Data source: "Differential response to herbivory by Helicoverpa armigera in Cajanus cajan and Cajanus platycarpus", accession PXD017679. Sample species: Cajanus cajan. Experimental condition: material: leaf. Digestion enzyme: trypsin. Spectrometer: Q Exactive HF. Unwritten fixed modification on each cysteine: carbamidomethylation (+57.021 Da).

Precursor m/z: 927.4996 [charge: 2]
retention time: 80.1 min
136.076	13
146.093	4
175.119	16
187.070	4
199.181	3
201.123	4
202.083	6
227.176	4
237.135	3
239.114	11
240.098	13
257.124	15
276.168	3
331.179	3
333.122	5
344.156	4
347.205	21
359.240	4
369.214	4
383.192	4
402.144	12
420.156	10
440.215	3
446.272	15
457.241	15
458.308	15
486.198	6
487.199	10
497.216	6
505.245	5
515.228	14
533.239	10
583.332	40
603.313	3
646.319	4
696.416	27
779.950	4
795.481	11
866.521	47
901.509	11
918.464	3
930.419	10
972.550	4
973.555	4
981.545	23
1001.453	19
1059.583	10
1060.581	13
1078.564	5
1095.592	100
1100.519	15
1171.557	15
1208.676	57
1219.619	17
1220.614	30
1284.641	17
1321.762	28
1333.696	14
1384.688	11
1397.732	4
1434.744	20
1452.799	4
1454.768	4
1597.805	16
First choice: ISSGGMLINDAVIHVATR (confidence 99%)
PTMs: none
Calculated mass: 1852.9829 Da
Precursor error: +0.9 ppm
Explained intensity: 54%
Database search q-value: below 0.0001
Source protein: Aldehyde dehydrogenase (KK1_040355, A0A151R7B9)
Taxon: Cajanus cajan
Observed mass: 1852.985 Da
Peaks accounted for: 175.119 y1, 187.070 DA internal, 199.181 LI-CO internal, 201.123 b2, 202.083 SGG internal, 227.176 LI internal, 237.135 HV internal, 276.168 y2, 333.122 SGGM internal, 347.205 y3, 446.272 y4, 505.245 a6, 515.228 b6-H2O, 533.239 b6, 583.332 y5, 646.319 b7, 696.416 y6, 795.481 y7, 866.521 y8, 981.545 y9, 1078.564 y10-NH3, 1095.592 y10, 1208.676 y11, 1321.762 y12, 1452.799 y13